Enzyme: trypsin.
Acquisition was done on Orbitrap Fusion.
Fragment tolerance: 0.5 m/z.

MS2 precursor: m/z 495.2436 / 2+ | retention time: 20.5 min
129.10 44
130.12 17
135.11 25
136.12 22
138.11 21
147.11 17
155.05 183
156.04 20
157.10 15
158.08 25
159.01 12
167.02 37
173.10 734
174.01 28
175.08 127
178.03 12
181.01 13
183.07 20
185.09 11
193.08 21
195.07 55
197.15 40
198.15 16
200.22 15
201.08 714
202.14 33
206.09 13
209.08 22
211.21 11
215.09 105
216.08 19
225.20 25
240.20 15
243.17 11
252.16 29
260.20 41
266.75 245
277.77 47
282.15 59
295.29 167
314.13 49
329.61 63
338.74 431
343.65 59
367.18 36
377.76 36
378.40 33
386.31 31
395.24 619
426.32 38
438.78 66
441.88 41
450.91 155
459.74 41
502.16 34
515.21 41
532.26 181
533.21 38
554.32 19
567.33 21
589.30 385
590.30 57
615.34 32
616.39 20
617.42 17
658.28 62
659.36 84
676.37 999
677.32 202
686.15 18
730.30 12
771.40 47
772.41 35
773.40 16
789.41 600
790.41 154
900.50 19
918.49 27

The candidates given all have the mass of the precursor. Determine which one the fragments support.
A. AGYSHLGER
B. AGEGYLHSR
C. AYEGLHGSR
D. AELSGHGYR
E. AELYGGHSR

Option D, AELSGHGYR. Number of matched b and y ions: 6 for A, 5 for B, 5 for C, 13 for D and 9 for E.

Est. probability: 0.99
Fragment matches: {"175.08": "y1", "395.24": "y3", "532.26": "y4", "266.75": "y4++", "589.30": "y5", "295.29": "y5++", "676.37": "y6", "338.74": "y6++", "789.41": "y7", "918.49": "y8", "459.74": "y8++", "201.08": "b2", "314.13": "b3", "158.08": "y1-NH3", "515.21": "y4-NH3", "658.28": "y6-H2O", "659.36": "y6-NH3", "771.40": "y7-H2O", "450.91": "y8-H2O++", "173.10": "a2", "567.33": "a6", "533.21": "y4 iso1", "590.30": "y5 iso1", "677.32": "y6 iso1", "790.41": "y7 iso1"}